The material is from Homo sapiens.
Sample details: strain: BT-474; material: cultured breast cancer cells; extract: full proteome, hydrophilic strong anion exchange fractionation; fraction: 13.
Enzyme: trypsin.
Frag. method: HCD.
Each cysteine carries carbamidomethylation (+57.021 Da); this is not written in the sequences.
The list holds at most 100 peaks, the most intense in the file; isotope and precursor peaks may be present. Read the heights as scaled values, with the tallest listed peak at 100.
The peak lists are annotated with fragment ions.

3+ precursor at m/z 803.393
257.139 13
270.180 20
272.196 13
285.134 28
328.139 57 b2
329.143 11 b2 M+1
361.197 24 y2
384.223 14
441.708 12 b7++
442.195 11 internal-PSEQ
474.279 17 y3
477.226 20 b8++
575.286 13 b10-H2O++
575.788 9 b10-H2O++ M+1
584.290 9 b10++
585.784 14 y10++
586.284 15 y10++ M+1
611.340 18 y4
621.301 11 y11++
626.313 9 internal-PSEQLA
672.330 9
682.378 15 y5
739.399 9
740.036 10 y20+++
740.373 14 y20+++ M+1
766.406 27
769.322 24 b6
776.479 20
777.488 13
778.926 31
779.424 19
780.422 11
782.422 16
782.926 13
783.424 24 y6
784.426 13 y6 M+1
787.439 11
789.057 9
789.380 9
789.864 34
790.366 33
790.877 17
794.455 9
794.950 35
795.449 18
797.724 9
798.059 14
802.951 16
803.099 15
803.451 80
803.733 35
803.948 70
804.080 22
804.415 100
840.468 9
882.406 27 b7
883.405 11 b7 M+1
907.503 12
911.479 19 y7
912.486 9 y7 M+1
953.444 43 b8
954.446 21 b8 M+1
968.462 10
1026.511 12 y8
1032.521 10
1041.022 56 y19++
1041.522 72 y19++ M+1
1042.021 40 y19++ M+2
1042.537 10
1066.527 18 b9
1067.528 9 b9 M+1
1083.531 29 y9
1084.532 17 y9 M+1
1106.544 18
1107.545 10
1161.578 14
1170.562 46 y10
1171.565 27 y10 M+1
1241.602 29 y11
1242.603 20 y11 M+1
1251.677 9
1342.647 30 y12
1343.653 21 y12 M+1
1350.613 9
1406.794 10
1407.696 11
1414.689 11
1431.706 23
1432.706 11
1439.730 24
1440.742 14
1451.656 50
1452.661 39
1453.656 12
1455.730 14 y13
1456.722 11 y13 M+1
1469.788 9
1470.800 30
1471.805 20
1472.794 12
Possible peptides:
1. (carb)-FHPSEQLALTASGDQTAHIWR, firm
Modifications: carbamylation on the N-terminus | Chemical formula: C106H158N32O33 | Calculated monoisotopic mass: 2407.1669 Da | Matched intensity: 44% | Protein match: WD repeat-containing protein 37 (WDR37, Q9Y2I8) | Location: 207-227 | Taxon: Homo sapiens | Order not shown by the fragments: P3-Q6, W20-R21